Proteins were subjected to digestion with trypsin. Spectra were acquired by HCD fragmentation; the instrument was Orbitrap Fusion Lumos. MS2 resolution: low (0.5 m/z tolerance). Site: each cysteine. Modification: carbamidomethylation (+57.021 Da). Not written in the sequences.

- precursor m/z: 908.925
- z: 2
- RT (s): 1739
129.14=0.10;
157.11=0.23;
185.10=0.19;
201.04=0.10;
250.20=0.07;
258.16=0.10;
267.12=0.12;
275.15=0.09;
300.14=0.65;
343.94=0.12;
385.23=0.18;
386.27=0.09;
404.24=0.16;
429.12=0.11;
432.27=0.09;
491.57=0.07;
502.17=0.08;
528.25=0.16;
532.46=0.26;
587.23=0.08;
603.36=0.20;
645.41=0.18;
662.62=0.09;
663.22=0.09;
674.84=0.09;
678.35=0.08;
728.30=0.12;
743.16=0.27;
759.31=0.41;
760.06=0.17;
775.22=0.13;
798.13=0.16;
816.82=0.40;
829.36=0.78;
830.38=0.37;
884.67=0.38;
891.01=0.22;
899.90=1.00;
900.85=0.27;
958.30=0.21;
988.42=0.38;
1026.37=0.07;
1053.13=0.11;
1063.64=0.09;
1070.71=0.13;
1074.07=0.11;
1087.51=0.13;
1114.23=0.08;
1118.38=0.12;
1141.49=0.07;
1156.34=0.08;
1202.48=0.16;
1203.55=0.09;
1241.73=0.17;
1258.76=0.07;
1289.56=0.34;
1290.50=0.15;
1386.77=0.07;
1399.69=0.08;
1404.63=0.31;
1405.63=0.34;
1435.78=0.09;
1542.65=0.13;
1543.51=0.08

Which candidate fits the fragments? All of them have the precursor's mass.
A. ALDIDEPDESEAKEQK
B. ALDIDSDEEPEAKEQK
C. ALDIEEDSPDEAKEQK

ALDIDSDEEPEAKEQK, labeled B. A count of matched b and y ions gives 14 for A, 18 for B and 10 for C.

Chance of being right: 99%
Assignments: y1-H2O = 129.14, a2 = 157.11, b2 = 185.10, y2-NH3 = 258.16, y2 = 275.15, b3 = 300.14, a4 = 385.23, y3 = 404.24, b5 = 528.25, y4 = 532.46, a6 = 587.23, y5 = 603.36, y11²⁺ = 645.41, y13²⁺ = 759.31, y14²⁺ = 816.82, y7 = 829.36, y7 M+1 = 830.38, prec-H2O²⁺ = 899.90, b9 = 988.42, y9 = 1087.51, y10 = 1202.48, y10 M+1 = 1203.55, y11 = 1289.56, y11 M+1 = 1290.50, y12-H2O = 1386.77, y12 = 1404.63, b14 = 1542.65, b14 M+1 = 1543.51